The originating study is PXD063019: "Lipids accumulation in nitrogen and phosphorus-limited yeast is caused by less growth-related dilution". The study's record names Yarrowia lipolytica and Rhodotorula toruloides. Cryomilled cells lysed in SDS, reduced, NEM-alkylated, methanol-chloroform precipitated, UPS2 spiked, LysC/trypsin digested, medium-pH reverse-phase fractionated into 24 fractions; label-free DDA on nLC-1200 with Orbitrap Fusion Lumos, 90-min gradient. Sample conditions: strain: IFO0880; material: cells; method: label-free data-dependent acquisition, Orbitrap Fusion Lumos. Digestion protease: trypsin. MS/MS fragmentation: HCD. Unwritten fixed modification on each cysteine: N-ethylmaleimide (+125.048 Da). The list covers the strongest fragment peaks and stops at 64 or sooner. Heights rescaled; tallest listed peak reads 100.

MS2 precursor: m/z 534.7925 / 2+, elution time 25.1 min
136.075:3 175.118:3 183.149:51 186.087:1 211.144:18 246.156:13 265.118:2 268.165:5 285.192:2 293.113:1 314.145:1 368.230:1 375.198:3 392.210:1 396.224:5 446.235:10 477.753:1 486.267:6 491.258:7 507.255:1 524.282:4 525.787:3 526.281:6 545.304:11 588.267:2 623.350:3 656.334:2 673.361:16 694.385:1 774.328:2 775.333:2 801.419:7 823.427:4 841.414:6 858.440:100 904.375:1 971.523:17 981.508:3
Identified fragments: {"858.440": "y8", "183.149": "a2", "211.144": "b2", "971.523": "y9", "673.361": "y6", "246.156": "y2", "545.304": "y5", "446.235": "y4", "801.419": "y7", "841.414": "y8-NH3", "486.267": "y9++", "526.281": "parent-NH3++", "396.224": "b4", "268.165": "b3", "823.427": "b8", "524.282": "b5", "623.350": "b6", "525.787": "parent-H2O++", "175.118": "y1", "375.198": "y3", "656.334": "y6-NH3", "694.385": "b7", "368.230": "a4", "392.210": "y7-H2O++", "507.255": "b5-NH3", "314.145": "internal GQQ", "477.753": "y9-NH3++", "186.087": "internal GQ"}
Putative IDs: {"PIGQQVAEAR": "firm, 99%"}
Calculated monoisotopic mass: 1067.5724 Da | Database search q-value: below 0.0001 | Stretches of unproven order: none